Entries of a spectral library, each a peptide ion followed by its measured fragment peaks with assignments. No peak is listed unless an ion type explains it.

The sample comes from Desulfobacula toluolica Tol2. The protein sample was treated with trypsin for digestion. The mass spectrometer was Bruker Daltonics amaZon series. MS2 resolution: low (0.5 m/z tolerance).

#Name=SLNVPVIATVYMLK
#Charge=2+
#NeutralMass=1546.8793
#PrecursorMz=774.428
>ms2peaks
1134.71,100% (y10)
414.15,47% (b4)
315.00,17% (b3)
765.01,13% (parent-H2O++)
386.20,11% (a4)
554.26,9% (y4)
825.46,8% (y7)
754.43,7% (y6)
976.61,5% (b10-H2O)
397.11,5% (b4-NH3)
653.24,4% (y5)
723.36,4% (b7)
1401.59,3% (b13)
1157.72,3% (b11)
794.53,3% (b8)
172.96,2% (a2)
994.65,2% (b10)
396.03,2% (b4-H2O)
1233.81,2% (y11)
297.21,2% (b3-H2O)
1158.86,1% (b11 iso1)
755.50,1% (y6 iso1)
$$$$
Confidence: confident

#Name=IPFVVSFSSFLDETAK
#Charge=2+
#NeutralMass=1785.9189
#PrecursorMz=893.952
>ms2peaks
997.59,100% (y9)
1231.61,96% (y11)
823.45,86% (y7)
885.32,76% (parent-H2O++)
910.49,55% (y8)
1144.58,50% (y10)
457.27,38% (b4)
676.44,32% (y6)
1339.83,31% (b12)
448.12,29% (y4)
1576.86,26% (y14)
790.53,25% (b7)
1330.72,25% (y12)
1331.60,23% (y12 iso1)
837.65,21% (y15++)
319.14,19% (y3)
563.22,15% (y5)
1468.90,14% (b13)
1224.68,14% (b11)
$$$$
Confidence: confident

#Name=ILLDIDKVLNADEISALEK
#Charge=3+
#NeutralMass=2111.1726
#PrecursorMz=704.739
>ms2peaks
1565.89,100% (b14)
699.12,50% (parent-H2O+++)
943.92,42% (y17++)
887.43,31% (y16++)
772.82,29% (y14++)
547.32,28% (y5)
727.30,27% (b13++)
974.71,17% (b18-H2O++)
460.29,17% (y4)
545.10,16% (y10++)
904.49,16% (y8)
919.41,14% (b17++)
389.16,13% (y3)
662.24,13% (b12++)
1000.41,12% (y18++)
862.78,11% (b16++)
660.31,10% (y6)
983.87,10% (b18++)
829.62,10% (y15++)
715.21,8% (y13++)
878.46,8% (y16-NH3++ or y16-H2O++)
934.56,7% (y17-H2O++)
629.66,7% (y17+++)
789.39,7% (y7)
$$$$
Confidence: confident

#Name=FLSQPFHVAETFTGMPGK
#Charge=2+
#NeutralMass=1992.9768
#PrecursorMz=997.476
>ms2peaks
988.98,100% (parent-H2O++)
1693.92,93% (b15)
838.38,66% (y8)
1038.54,60% (y10)
1518.74,55% (y14)
1156.60,50% (b10)
956.50,47% (b8)
301.04,44% (y3)
1519.74,33% (y14 iso1)
815.07,30% (y15-H2O++)
967.45,20% (y9)
857.48,15% (b7)
924.83,11% (b17++)
1027.50,10% (b9)
590.34,10% (y6)
458.35,9% (b4-H2O)
489.30,8% (y5)
737.39,7% (y7)
1274.69,7% (y12)
1275.74,6% (y12 iso1)
750.87,5% (y14-H2O++)
415.21,4% (y4-NH3)
824.06,4% (y15++)
1505.64,4% (b13)
$$$$
Confidence: confident

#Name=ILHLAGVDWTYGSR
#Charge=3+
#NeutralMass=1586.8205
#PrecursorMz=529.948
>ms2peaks
524.08,100% (parent-H2O+++)
553.51,40% (b10++)
482.24,36% (y4)
583.17,28% (y5)
1005.37,27% (b9)
319.09,26% (y3)
635.28,17% (b11++)
769.28,14% (y6)
626.39,12% (b11-H2O++)
977.47,10% (a9)
410.14,7% (b8++)
819.53,6% (b8)
704.48,3% (b7)
442.69,3% (y7++)
$$$$
Confidence: confident